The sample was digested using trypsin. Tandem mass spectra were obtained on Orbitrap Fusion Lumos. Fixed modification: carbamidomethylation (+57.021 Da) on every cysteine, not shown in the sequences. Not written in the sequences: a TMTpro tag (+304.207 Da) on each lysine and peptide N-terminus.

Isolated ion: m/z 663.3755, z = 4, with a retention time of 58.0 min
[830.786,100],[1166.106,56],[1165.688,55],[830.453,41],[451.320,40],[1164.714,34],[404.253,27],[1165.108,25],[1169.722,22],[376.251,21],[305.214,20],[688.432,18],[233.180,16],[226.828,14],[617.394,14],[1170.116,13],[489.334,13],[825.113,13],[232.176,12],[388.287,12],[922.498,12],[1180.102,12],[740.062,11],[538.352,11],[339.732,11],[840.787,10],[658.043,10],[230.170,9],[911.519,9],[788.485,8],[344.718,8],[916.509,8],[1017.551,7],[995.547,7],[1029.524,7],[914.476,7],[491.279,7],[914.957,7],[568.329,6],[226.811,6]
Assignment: ALQAMEANKYDEARK
Match confidence: 0.99
Modifications: only the fixed ones; Molecular formula: C97[13C]21H195N25[15N]6O34S; Monoisotopic mass: 2649.4730 Da; Matched intensity: 29%; Cleavages seen: 9 of 14; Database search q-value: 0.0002; Residues the ladder does not order: A7-D11, A13-R14
Assigned peaks: 226.828 y3³⁺; 305.214 cleaved tag; 339.732 y3²⁺; 376.251 b1; 404.253 y4²⁺; 451.320 y1; 489.334 b2; 568.329 y9³⁺; 617.394 b3; 688.432 b4; 916.509 y10²⁺; 922.498 b11²⁺; 1017.551 y12²⁺